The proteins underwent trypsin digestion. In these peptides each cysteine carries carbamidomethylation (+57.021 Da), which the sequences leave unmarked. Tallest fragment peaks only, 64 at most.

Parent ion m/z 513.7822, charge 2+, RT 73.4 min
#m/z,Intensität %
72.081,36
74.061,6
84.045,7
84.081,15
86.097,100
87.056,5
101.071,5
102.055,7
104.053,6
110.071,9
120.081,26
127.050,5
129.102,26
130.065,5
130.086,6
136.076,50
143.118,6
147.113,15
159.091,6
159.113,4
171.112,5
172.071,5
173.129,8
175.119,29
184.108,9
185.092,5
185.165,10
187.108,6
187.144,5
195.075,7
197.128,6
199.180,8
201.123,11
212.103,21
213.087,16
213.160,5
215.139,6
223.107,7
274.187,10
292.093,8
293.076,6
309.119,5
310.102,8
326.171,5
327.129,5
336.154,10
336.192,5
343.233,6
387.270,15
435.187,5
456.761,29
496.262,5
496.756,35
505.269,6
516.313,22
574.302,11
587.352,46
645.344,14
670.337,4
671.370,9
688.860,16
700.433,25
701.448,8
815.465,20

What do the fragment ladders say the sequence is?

Precursor: m/z 513.7822; charge: 2+; neutral mass: 1025.550 Da.

Start at 19.018 (water plus a proton) and follow the y series from the C-terminus:
y1 175.119: +156.101 = R
y2 274.187: +99.068 = V
y3 387.270: +113.083 = L/I
y4 516.313: +129.043 = E
y5 587.352: +71.039 = A
y6 700.433: +113.081 = L/I
y7 815.465: +115.032 = D
Delta mass, final y ion to intact peptide (MH+): 211.09 = a mass that would fit N + P

For the b series, read from the N-terminus and start from a proton (1.007):
b2 212.103: +211.096 = a mass that would fit N + P
b3 327.129: +115.026 = D

So far the sequence reads [211.096 Da]DLAELVR, with masses in place of the unread parts. Read L as L or I.

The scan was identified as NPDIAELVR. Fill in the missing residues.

211.096 = NP (calculated 211.096)
Peptide mass: 1025.551 Da (calculated).

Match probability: 99%
Peak annotations: immonium V 72.081 | immonium E-H2O 84.045 | immonium L/I 86.097 | a1 87.056 | immonium E 102.055 | y1 175.119 | a2 184.108 | internal-PD-CO 185.092 | internal-LV-CO 185.165 | b2-NH3 195.075 | b2 212.103 | internal-PD 213.087 | internal-LV 213.160 | y2 274.187 | b3-H2O 309.119 | b3-NH3 310.102 | internal-PDI 326.171 | b3 327.129 | y3 387.270 | y8^2 456.761 | precursor-NH3^2 505.269 | y4 516.313 | y5 587.352 | y6 700.433 | y7 815.465